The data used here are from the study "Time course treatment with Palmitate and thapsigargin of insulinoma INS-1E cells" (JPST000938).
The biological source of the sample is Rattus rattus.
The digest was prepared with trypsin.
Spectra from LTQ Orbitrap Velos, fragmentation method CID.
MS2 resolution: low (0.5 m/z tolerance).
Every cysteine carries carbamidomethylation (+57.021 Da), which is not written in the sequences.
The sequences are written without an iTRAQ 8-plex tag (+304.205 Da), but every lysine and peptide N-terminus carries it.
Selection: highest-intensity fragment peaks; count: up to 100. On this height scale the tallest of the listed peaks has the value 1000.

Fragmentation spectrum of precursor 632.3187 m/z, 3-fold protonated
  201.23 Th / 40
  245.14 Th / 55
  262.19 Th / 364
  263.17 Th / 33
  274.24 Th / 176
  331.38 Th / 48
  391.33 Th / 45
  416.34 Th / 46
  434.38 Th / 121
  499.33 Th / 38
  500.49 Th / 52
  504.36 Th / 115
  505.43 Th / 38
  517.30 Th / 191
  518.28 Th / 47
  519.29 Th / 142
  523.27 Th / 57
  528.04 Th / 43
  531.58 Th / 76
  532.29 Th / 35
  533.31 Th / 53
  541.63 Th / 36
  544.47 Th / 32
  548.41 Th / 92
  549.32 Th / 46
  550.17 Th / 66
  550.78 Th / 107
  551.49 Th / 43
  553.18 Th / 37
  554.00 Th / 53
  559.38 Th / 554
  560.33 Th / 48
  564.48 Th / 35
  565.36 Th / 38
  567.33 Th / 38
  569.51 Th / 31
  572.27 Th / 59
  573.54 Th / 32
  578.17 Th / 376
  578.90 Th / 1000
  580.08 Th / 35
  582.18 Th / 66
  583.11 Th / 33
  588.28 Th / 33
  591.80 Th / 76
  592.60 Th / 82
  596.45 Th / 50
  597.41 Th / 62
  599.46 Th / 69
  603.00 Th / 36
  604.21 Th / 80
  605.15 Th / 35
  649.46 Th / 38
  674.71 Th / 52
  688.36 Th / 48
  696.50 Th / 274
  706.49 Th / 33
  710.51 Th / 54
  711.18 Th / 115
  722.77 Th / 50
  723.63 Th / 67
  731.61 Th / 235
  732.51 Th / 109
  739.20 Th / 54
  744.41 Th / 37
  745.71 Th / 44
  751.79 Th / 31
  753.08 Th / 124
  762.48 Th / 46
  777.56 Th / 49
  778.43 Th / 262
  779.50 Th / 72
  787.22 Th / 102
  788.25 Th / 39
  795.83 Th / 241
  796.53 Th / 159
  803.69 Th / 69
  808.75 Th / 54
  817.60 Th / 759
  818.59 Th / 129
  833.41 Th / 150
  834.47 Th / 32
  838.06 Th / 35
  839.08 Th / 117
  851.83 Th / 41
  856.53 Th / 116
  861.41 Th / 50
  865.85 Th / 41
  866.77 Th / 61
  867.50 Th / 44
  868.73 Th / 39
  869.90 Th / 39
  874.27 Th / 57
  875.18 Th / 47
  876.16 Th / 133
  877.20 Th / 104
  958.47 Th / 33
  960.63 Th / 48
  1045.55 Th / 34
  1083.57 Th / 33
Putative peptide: ENTEQRAEEIESR
Posterior probability: 99%
Alternative assignments: n/a
PTMs: only the fixed ones; Formula: C69[13C]7H127N24[15N]O31; Cleavages seen: 9 of 12; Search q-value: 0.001; Neutral mass: 1893.934 Da; Order not shown by the fragments: Q5-R6, S12-R13
Labelled peaks: 262.19 (y2), 391.33 (y3), 434.38 (b1), 504.36 (y4), 505.43 (y4 13C), 548.41 (b2), 559.38 (y9 2+), 567.33 (b7 2+), 649.46 (b3), 696.50 (b9 2+), 731.61 (y12 2+), 753.08 (b10 2+), 762.48 (y6), 778.43 (b4), 779.50 (b4 13C), 817.60 (b11 2+), 833.41 (y7), 834.47 (y7 13C)